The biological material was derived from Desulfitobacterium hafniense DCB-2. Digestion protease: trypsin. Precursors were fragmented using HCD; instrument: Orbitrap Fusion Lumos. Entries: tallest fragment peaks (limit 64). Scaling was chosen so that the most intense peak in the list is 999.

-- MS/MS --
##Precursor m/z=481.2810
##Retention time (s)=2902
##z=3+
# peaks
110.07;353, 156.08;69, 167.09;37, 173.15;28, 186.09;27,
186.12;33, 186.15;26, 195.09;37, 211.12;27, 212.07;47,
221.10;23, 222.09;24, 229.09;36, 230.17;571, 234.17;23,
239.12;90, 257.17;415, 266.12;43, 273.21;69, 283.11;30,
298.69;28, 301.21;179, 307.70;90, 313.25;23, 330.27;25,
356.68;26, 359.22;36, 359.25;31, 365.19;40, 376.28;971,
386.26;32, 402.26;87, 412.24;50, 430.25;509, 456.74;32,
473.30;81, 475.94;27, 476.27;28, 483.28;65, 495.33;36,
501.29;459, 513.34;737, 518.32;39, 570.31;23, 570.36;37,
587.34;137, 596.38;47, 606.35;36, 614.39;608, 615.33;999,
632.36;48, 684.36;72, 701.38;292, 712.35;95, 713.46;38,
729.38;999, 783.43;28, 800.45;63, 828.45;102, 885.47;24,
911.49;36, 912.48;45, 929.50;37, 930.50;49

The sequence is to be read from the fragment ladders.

The neutral mass is 1440.821 Da for the 3+ precursor at m/z 481.2810.

Series: y; read from: C-terminus; start: water plus a proton (19.018):
y1 376.28: +357.26 = K(+229.16)
y2 513.34: +137.06 = H
y3 614.39: +101.05 = T
y4 713.46: +99.07 = V
Remainder from the last y ion to MH+: 728.37 = a stretch that the mass alone does not identify

b ladder, read from the N-terminal end, beginning with a proton (1.007):
b1 301.21: +300.20 = A with the terminal +229.16
b2 430.25: +129.04 = E
b3 501.29: +71.04 = A
b4 615.33: +114.04 = N
b5 729.38: +114.05 = N
b6 828.45: +99.07 = V
b7 929.50: +101.05 = T
The whole peptide (MH+ - H2O) lies 494.32 above the last b ion, matching maybe H + K(+229.16); order not shown

The matching peptide is [TMT6plex]-AEANNVTHK[TMT6plex]; 1440.809 Da is its calculated mass.

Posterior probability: 99%
Fragment assignments:
110.07 imm(H)
186.09 internal AN
211.12 internal TH-CO
221.10 internal TH-H2O
229.09 internal NN
230.17 tag ion
239.12 internal TH
257.17 y2(2+)
273.21 a1
298.69 y3-H2O(2+)
301.21 b1
307.70 y3(2+)
359.25 y1-NH3
376.28 y1
402.26 a2
412.24 b2-H2O
430.25 b2
473.30 a3
483.28 b3-H2O
495.33 y2-H2O
501.29 b3
513.34 y2
587.34 a4
596.38 y3-H2O
614.39 y3
615.33 b4
701.38 a5
712.35 b5-NH3
713.46 y4
729.38 b5
800.45 a6
828.45 b6
911.49 b7-H2O
929.50 b7